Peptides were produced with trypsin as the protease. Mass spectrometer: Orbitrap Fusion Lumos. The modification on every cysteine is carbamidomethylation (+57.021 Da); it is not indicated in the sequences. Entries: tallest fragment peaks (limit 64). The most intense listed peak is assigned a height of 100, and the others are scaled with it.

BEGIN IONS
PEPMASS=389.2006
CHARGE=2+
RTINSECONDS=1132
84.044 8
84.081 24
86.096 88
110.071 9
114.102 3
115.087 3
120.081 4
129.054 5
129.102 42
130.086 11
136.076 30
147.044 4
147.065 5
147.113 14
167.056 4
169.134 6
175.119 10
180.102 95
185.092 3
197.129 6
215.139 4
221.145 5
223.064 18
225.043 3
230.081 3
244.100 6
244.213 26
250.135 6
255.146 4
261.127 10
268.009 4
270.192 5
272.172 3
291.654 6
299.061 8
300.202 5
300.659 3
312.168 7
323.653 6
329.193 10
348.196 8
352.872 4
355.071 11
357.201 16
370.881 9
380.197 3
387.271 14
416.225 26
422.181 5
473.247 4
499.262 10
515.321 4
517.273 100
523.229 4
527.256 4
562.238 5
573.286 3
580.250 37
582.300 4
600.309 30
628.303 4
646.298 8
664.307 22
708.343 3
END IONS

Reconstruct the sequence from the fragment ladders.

The 2+ precursor ion, m/z 389.2006, has neutral mass 776.387 Da.

Reading the y ions from the C-terminus, with water plus a proton (19.018) as the start:
y1 175.119: +156.101 = R
y2 272.172: +97.053 = P
y3 329.193: +57.021 = G
y4 416.225: +87.032 = S
y5 517.273: +101.048 = T
y6 664.307: +147.034 = M(+15.99)
Beyond the last y ion, up to the whole peptide (MH+): 113.09 = L/I

We match the spectrum to LM(ox)TSGPR, calculated mass 776.385 Da. Caveat: nothing in these steps tells L from I.

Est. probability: 0.99
Annotated peaks: [(86.10, "L/I immonium"), (175.12, "y1"), (197.13, "b2-CH4SO"), (250.14, "y5-H2O++"), (255.15, "y2-NH3"), (261.13, "b2"), (272.17, "y2"), (312.17, "y3-NH3"), (323.65, "y6-H2O++"), (329.19, "y3"), (357.20, "prec-CH4SO++"), (380.20, "prec-H2O++"), (416.23, "y4"), (499.26, "y5-H2O"), (517.27, "y5"), (600.31, "y6-CH4SO"), (646.30, "y6-H2O"), (664.31, "y6")]